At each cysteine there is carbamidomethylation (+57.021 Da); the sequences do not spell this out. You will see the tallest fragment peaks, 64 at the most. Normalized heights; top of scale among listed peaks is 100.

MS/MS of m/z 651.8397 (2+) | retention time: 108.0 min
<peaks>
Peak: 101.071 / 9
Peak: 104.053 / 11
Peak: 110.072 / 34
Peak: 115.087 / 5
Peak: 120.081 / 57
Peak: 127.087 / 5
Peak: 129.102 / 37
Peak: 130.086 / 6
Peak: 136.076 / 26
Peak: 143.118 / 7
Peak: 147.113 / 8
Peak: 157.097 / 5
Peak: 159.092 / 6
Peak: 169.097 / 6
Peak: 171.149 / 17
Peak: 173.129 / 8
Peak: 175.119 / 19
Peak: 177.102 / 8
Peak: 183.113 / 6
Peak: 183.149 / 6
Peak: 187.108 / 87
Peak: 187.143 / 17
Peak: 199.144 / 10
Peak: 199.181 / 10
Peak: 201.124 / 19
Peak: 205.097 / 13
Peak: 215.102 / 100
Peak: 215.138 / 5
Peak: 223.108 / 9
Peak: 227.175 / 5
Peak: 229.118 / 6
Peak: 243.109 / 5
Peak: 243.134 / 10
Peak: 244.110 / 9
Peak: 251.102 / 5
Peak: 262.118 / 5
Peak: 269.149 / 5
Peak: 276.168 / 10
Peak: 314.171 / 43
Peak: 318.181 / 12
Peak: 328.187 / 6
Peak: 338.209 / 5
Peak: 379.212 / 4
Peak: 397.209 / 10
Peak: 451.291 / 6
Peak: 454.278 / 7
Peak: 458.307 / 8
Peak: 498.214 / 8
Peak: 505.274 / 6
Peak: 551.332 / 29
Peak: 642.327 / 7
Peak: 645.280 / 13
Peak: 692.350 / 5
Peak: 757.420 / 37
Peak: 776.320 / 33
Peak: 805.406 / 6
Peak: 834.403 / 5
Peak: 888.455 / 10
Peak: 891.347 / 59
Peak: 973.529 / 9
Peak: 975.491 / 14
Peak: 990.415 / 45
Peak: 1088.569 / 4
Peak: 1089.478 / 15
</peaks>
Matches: {"DVLSMPSDLGLR": "99%"}
Formula: C55H95N15O19S; Precursor mass error: -0.1 ppm; Matched intensity: 30%; Cleavages seen: 6 of 11; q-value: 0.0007; Protein: AAA+ ATPase domain-containing protein (NEMVEDRAFT_v1g239505, A7RN22); Organism: Nematostella vectensis; Neutral mass: 1301.665 Da; Stretches of unproven order: D1-V2, P6-D8, L9-L11
Matched peaks: {"y1": 175.119, "y4": 458.307, "y7": 757.420, "y7²⁺": 379.212, "y8": 888.455, "y9": 975.491, "y10": 1088.569, "b2": 215.102, "b3": 328.187, "b4-H2O": 397.209, "a2": 187.108, "immonium M": 104.053}
Apparently also in the isolation window: DVVVDMFCYR (2+), giving b3 314.171, y3 498.214, y4 645.280, y5 776.320, y6 891.347, y7 990.415, y8 1089.478

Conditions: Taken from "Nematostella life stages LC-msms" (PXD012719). Species of origin: Nematostella vectensis. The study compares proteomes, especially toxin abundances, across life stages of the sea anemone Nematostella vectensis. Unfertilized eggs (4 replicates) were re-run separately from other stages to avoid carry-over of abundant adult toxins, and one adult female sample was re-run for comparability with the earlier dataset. Peptides were generated by digestion with trypsin. Instrument: Q Exactive; fragmentation: HCD.